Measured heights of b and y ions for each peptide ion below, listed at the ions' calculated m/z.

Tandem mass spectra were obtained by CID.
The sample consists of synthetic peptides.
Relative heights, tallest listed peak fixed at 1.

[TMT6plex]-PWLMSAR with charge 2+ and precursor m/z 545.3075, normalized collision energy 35
175.119; 0.40 [y1]
333.188; 0.10 [y3]
464.229; 0.70 [y4]
513.302; 0.40 [b2]
577.313; 0.30 [y5]
626.386; 1.00 [b3]
757.427; 0.90 [b4]
763.392; 0.30 [y6]
844.459; 0.70 [b5]
915.496; 0.60 [b6]

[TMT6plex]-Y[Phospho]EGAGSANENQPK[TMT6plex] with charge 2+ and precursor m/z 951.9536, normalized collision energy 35
376.276; 0.11 [y1]
473.200; 1.00 [b1]
601.387; 0.06 [y3]
602.242; 0.19 [b2]
659.264; 0.07 [b3]
715.430; 0.22 [y4]
730.301; 0.18 [b4]
787.323; 0.11 [b5]
844.473; 0.12 [y5]
874.355; 0.10 [b6]
945.392; 0.03 [b7]
958.516; 0.05 [y6]
1029.553; 0.10 [y7]
1059.435; 0.14 [b8]
1116.585; 0.07 [y8]
1173.606; 0.16 [y9]
1188.477; 0.17 [b9]
1244.643; 0.04 [y10]
1301.665; 0.14 [y11]
1302.520; 0.33 [b10]
1430.579; 0.52 [b11]
1527.631; 0.02 [b12]

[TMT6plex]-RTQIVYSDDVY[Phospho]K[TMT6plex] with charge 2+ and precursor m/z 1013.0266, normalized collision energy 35
376.276; 0.40 [y1]
386.271; 0.10 [b1]
487.319; 0.06 [b2]
539.316; 0.07 [b7++]
596.830; 0.03 [b8++]
615.378; 0.09 [b3]
619.305; 0.13 [y2]
654.343; 0.04 [b9++]
703.878; 0.02 [b10++]
705.841; 0.03 [y9++]
718.374; 0.83 [y3]
728.462; 0.13 [b4]
769.871; 0.02 [y10++]
820.395; 0.02 [y11++]
827.530; 0.25 [b5]
833.401; 0.98 [y4]
948.428; 0.15 [y5]
990.593; 0.29 [b6]
1035.460; 0.17 [y6]
1077.625; 0.06 [b7]
1192.652; 1.00 [b8]
1198.523; 0.25 [y7]
1297.591; 0.14 [y8]
1307.679; 0.71 [b9]
1406.748; 0.10 [b10]
1410.676; 0.10 [y9]
1639.782; 0.10 [y11]
1649.777; 0.05 [b11]

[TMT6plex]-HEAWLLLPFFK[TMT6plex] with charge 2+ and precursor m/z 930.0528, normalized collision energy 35
367.229; 0.07 [b1]
376.276; 0.09 [y1]
490.282; 0.02 [b6++]
496.272; 0.13 [b2]
497.320; 0.01 [y6++]
523.344; 0.08 [y2]
567.309; 0.14 [b3]
670.413; 0.03 [y3]
753.388; 0.21 [b4]
767.465; 1.00 [y4]
866.472; 0.36 [b5]
880.549; 0.30 [y5]
979.556; 0.44 [b6]
993.633; 0.23 [y6]
1092.640; 0.60 [b7]
1106.718; 0.17 [y7]
1292.797; 0.13 [y8]
1336.761; 0.03 [b9]
1363.834; 0.12 [y9]
1483.830; 0.03 [b10]
1492.877; 0.06 [y10]

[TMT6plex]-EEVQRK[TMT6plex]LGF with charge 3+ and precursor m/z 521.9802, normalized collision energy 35
166.086; 0.04 [y1]
223.108; 0.07 [y2]
359.213; 0.18 [b1]
425.279; 0.07 [y5++]
436.245; 0.11 [b5++]
488.255; 0.64 [b2]
489.308; 0.18 [y6++]
538.843; 1.00 [y7++]
587.324; 0.25 [b3]
603.364; 0.29 [y8++]
693.450; 0.21 [y4]
715.382; 0.11 [b4]

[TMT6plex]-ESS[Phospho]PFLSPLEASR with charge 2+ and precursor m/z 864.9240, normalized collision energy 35
333.188; 0.05 [y3]
359.213; 0.08 [b1]
446.245; 0.04 [b2]
558.806; 0.13 [y10++]
575.315; 0.01 [y5]
613.243; 0.02 [b3]
642.305; 0.02 [y11++]
672.367; 0.17 [y6]
685.821; 0.03 [y12++]
710.296; 0.02 [b4]
759.400; 0.37 [y7]
872.484; 0.07 [y8]
970.448; 0.17 [b6]
1019.552; 0.03 [y9]
1057.480; 0.01 [b7]
1116.605; 1.00 [y10]
1267.617; 0.02 [b9]
1283.603; 0.01 [y11]
1370.635; 0.04 [y12]
1396.660; 0.03 [b10]
1554.729; 0.03 [b12]

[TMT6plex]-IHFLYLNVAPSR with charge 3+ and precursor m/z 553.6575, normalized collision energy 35
175.119; 0.13 [y1]
240.660; 0.02 [b2++]
262.151; 0.01 [y2]
314.194; 0.21 [b3++]
322.180; 0.01 [y6++]
343.254; 0.11 [b1]
359.204; 0.34 [y3]
370.736; 0.36 [b4++]
378.722; 0.07 [y7++]
430.241; 0.67 [y4]
452.268; 0.76 [b5++]
460.253; 0.07 [y8++]
480.313; 0.21 [b2]
508.810; 0.54 [b6++]
516.795; 0.17 [y9++]
529.309; 0.32 [y5]
565.832; 0.43 [b7++]
590.330; 0.03 [y10++]
615.366; 1.00 [b8++]
627.382; 0.13 [b3]
643.352; 0.57 [y6]
650.884; 0.38 [b9++]
658.859; 0.07 [y11++]
699.411; 0.01 [b10++]
740.466; 0.17 [b4]
742.927; 0.43 [b11++]
756.436; 0.18 [y7]
903.529; 0.09 [b5]
919.500; 0.11 [y8]
1016.613; 0.03 [b6]

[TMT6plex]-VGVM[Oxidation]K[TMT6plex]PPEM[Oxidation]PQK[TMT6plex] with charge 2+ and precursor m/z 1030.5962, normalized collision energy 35
376.276; 0.10 [y1]
485.328; 0.05 [b3]
601.387; 0.30 [y3]
632.364; 0.05 [b4]
748.422; 0.15 [y4]
866.481; 0.15 [y11++]
974.518; 0.05 [y6]
989.622; 1.00 [b5]
1071.571; 0.65 [y7]
1312.770; 0.30 [b8]
1428.828; 0.05 [y8]
1459.805; 0.20 [b9]
1575.864; 0.05 [y9]
1731.954; 0.05 [y11]

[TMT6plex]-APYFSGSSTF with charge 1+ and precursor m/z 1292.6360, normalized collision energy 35
398.260; 0.01 [b2]
561.323; 0.20 [b3]
585.251; 0.05 [y6]
708.392; 0.39 [b4]
732.320; 0.07 [y7]
795.424; 0.33 [b5]
852.445; 0.21 [b6]
895.383; 0.02 [y8]
939.477; 0.39 [b7]
992.436; 1.00 [y9]
1026.509; 0.41 [b8]
1127.557; 0.64 [b9]

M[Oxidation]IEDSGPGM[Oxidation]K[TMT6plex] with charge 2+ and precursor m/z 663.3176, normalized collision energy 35
261.127; 0.16 [b2]
367.707; 0.05 [y5++]
376.276; 0.49 [y1]
390.169; 0.31 [b3]
411.223; 0.06 [y6++]
468.737; 0.04 [y7++]
505.196; 0.32 [b4]
523.311; 0.12 [y2]
533.258; 0.17 [y8++]
580.333; 0.07 [y3]
589.800; 0.05 [y9++]
592.228; 0.42 [b5]
649.250; 0.27 [b6]
677.385; 1.00 [y4]
734.407; 0.94 [y5]
746.303; 0.01 [b7]
803.324; 0.07 [b8]
821.439; 0.56 [y6]
936.466; 0.54 [y7]
950.359; 0.17 [b9]
1065.508; 0.40 [y8]

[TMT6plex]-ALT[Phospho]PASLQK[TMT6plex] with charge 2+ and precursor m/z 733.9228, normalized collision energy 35
301.207; 0.04 [b1]
376.276; 0.04 [y1]
414.291; 0.04 [b2]
504.334; 0.03 [y2]
595.305; 0.04 [b3]
617.418; 0.04 [y3]
704.450; 0.05 [y4]
763.395; 0.02 [b5]
872.540; 1.00 [y6]
1091.570; 0.01 [b8]
1166.638; 0.01 [y8]

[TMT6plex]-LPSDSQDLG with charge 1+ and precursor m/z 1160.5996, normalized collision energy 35
343.254; 0.07 [b1]
527.339; 0.03 [b3]
642.366; 0.59 [b4]
729.398; 0.05 [b5]
818.353; 0.35 [y8]
857.457; 0.10 [b6]
972.484; 1.00 [b7]
1085.568; 0.33 [b8]

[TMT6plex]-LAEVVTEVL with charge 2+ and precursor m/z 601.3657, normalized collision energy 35
231.170; 0.22 [y2]
461.261; 0.11 [y4]
741.471; 0.33 [b5]
842.518; 0.11 [b6]
971.561; 1.00 [b7]

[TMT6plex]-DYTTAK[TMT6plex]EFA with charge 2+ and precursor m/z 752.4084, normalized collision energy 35
345.197; 0.25 [b1]
508.260; 0.12 [b2]
569.829; 0.39 [b6++]
609.308; 0.11 [b3]
634.350; 1.00 [b7++]
707.885; 0.84 [b8++]
710.356; 0.11 [b4]
723.424; 0.17 [y4]
781.393; 0.08 [b5]
794.461; 0.14 [y5]
895.509; 0.16 [y6]
996.556; 0.20 [y7]
1159.620; 0.28 [y8]